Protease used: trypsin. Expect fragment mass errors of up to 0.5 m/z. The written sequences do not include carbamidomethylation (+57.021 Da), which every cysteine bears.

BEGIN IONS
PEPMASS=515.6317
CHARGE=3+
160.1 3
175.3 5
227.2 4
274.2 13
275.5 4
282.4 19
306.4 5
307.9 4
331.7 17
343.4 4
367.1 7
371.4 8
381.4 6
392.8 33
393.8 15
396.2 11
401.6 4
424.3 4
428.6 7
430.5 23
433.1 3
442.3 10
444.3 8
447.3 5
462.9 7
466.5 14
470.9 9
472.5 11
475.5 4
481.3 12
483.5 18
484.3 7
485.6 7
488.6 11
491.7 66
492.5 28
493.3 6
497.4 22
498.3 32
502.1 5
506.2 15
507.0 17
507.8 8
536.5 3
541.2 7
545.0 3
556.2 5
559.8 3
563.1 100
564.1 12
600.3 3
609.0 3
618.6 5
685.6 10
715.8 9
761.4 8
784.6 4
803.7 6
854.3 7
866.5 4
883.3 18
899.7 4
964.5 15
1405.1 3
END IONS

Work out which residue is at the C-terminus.
Arginine, R.

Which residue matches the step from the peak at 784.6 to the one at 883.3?
The residue matching the gap of 98.7 is valine (V), residue mass 99.1.

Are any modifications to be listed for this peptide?
No reportable modification.

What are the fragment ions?
y1+ +R 175.3, y3+ +QY 466.5, y4+ +P 563.1, y4++ 282.4, y5++ +V 331.7, y6+ +V 761.4, y6++ 381.4, b8++ 343.4, b9+ +V 784.6, b9++ 392.8, b10+ +V 883.3, b10++ 442.3, b11++ +V 491.7, b8+ or b14++ 685.6, y4+ isotope 564.1

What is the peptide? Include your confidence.
LAAATGSIVVVPQYR
Est. probability: 99%

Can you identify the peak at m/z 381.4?
m/z 381.4 is due to y6++, that is, the last 6 residues (VVPQYR), charge 2+.

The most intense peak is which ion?
The peak at m/z 563.1 belongs to y4+, i.e. the last 4 residues (PQYR), charge 1+.

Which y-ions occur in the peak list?
y1, y3, y4, y5 and y6.

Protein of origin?
Carboxylesterase type B domain-containing protein (M408DRAFT_14228, A0A0C3BPZ3), residues 170 to 184.